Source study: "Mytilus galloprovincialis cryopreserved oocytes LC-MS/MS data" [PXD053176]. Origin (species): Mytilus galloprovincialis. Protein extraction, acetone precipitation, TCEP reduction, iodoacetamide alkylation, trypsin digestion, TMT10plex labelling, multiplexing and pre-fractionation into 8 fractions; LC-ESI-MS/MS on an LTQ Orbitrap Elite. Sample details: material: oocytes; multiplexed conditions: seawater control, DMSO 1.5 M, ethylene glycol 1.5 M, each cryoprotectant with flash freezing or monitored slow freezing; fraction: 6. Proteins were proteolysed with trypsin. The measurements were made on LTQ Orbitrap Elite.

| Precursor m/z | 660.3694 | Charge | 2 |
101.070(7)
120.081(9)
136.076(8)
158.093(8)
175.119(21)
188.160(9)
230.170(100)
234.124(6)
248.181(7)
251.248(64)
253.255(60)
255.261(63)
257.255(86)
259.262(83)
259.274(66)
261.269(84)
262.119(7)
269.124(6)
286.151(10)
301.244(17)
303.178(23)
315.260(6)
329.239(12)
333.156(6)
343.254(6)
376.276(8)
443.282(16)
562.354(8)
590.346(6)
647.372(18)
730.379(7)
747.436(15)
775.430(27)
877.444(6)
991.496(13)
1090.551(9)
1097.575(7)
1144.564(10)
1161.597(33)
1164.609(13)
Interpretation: [TMT6plex]-VNFGQLEQR (confidence 65%) / [TMT6plex]-VNFGQIEQR (confidence 35%)
Leucine and isoleucine cannot be told apart here.
Measured neutral mass: 1318.724 Da
Fragment matches (best match): 230.170: cleaved tag; 775.430: b5; 303.178: y2; 175.119: y1; 647.372: b4; 301.244: a1; 443.282: b2; 747.436: a5; 991.496: y8; 329.239: b1; 286.151: y2-NH3; 120.081: Imm-F; 562.354: a3; 158.093: y1-NH3; 730.379: y6; 101.070: Imm-Q; 590.346: b3; 333.156: int FGQ